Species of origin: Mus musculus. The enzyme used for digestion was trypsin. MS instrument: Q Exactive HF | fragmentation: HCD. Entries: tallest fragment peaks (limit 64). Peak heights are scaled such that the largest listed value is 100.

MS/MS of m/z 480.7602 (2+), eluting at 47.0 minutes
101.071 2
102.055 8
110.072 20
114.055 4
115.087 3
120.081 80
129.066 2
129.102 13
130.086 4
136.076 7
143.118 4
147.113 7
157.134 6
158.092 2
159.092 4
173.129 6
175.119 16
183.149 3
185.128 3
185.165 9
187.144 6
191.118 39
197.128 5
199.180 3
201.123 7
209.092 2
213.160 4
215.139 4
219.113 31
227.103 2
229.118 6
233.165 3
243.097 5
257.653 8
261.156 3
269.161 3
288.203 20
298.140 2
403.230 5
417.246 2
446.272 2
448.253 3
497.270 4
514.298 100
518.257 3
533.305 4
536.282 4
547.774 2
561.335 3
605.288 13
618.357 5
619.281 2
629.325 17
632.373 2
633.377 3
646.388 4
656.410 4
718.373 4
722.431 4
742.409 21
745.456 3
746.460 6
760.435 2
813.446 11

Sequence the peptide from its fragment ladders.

The 2+ precursor ion, m/z 480.7602, has neutral mass 959.506 Da.

Beginning at water plus a proton (19.018), read the y ions from the C-terminus:
y1 175.119: +156.101 = R
y2 288.203: +113.084 = L/I
y3 417.246: +129.043 = E
y4 514.298: +97.052 = P
y5 629.325: +115.027 = D
y6 742.409: +113.084 = L/I
y7 813.446: +71.037 = A
Step from the last y ion to MH+: 147.07 = F

FAIDPELR matches; calculated mass 959.508 Da. Caveat: nothing in these steps tells L from I.

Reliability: firm
Interpreted peaks: 102.055: imm E | 120.081: imm F | 157.134: internal AI-CO | 158.092: y1-NH3 | 175.119: y1 | 185.128: internal AI | 191.118: a2 | 201.123: internal ID-CO | 209.092: internal PE-H2O | 219.113: b2 | 227.103: internal PE | 229.118: internal ID | 257.653: y4²⁺ | 288.203: y2 | 417.246: y3 | 497.270: y4-NH3 | 514.298: y4 | 629.325: y5 | 742.409: y6 | 813.446: y7